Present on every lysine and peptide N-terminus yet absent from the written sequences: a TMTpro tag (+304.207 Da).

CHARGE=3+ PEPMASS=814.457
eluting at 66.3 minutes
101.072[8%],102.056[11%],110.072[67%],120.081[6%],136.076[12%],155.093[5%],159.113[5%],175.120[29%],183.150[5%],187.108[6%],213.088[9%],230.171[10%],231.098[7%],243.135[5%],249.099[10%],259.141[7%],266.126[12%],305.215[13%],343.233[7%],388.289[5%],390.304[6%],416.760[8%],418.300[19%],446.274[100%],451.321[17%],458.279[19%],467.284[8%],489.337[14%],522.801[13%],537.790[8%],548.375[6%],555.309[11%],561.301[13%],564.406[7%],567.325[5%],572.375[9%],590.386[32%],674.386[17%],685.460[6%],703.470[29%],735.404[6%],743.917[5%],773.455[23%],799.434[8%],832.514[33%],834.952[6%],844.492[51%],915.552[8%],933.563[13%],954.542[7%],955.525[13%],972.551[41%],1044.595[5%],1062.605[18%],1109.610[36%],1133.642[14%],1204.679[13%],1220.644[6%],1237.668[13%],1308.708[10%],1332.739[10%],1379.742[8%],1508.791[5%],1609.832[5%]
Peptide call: LATLETEAAQHQAVIDGLTR
Chance of being right: 0.90
Modifications: only the fixed ones
Calculated mass: 2440.3246 Da
Backbone bonds with an ion: 17 of 19
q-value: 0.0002
Source protein: Protein phosphatase 1 regulatory subunit 21 (Ppp1r21, Q3TDD9)
Location: 144-163
Residues the ladder does not order: G17-T19
Annotated peaks:
* 101.072 = Q immonium
* 102.056 = E immonium
* 110.072 = H immonium
* 175.120 = y1
* 213.088 = int. ET-H2O
* 231.098 = int. ET
* 243.135 = int. LE
* 259.141 = y2-NH3
* 266.126 = int. QH
* 305.215 = cleaved tag
* 390.304 = a1
* 418.300 = b1
* 446.274 = y4
* 489.337 = b2
* 555.309 = y10(2+)
* 561.301 = y5
* 572.375 = b3-H2O
* 590.386 = b3
* 674.386 = y6
* 685.460 = b4-H2O
* 703.470 = b4
* 735.404 = b11(2+)
* 773.455 = y7
* 799.434 = b12(2+)
* 832.514 = b5
* 834.952 = b13(2+)
* 844.492 = y8
* 915.552 = b6-H2O
* 933.563 = b6
* 954.542 = y9-H2O
* 955.525 = y9-NH3
* 972.551 = y9
* 1044.595 = b7-H2O
* 1062.605 = b7
* 1109.610 = y10
* 1133.642 = b8
* 1204.679 = b9
* 1220.644 = y11-NH3
* 1237.668 = y11
* 1308.708 = y12
* 1332.739 = b10
* 1379.742 = y13
* 1508.791 = y14
* 1609.832 = y15

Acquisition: The biological source of the sample is Mus musculus. Cleaved with trypsin. Recorded with HCD fragmentation (instrument: Orbitrap Exploris 480).